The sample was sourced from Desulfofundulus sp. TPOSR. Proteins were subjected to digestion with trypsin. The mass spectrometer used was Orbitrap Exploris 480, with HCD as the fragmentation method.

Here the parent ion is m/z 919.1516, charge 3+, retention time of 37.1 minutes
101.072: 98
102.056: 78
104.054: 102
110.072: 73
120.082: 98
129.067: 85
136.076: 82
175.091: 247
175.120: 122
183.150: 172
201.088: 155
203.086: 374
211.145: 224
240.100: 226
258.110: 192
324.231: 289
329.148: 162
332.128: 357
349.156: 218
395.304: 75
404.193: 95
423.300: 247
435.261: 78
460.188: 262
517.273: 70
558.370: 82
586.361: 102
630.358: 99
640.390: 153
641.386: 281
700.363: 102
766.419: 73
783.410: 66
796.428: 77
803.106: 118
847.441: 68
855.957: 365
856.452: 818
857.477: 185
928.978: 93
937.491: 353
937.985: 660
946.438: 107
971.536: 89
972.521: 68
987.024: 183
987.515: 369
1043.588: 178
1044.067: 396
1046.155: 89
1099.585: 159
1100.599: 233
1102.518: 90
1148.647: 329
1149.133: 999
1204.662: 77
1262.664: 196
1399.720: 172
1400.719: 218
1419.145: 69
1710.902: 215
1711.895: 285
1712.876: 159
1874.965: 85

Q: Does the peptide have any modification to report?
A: No modifications to list.

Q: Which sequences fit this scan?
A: MAEQPILVYPTLHYQNGGILINDR
Confidence: 0.99
Not ruled out: none in contention

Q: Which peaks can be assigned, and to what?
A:
| m/z | ion |
|---|---|
| 937.985 | y16++ isotope |
| 203.086 | b2 |
| 855.957 | y15++ |
| 332.128 | b3 |
| 937.491 | y16++ |
| 1148.647 | y20++ |
| 324.231 | int(PIL) |
| 1711.895 | y15 isotope |
| 460.188 | b4 |
| 175.091 | a2 |
| 423.300 | int(PILV) |
| 1400.719 | y12 isotope |
| 1710.902 | y15 |
| 1262.664 | y11 |
| 857.477 | y8 |
| 987.024 | y17++ |
| 1399.720 | y12 |
| 329.148 | int(AEQ) |
| 1099.585 | y10 |
| 175.120 | y1 |
| 586.361 | int(PILVY) |
| 700.363 | y12++ |
| 104.054 | imm(M) |
| 630.358 | y5 |
| 101.072 | imm(Q) |
| 404.193 | y3 |
| 928.978 | y16-NH3++ |
| 971.536 | y9 |
| 136.076 | imm(Y) |
| 102.056 | imm(E) |
| 110.072 | imm(H) |
| 517.273 | y4 |
| 847.441 | y15-NH3++ |
| 783.410 | b7 |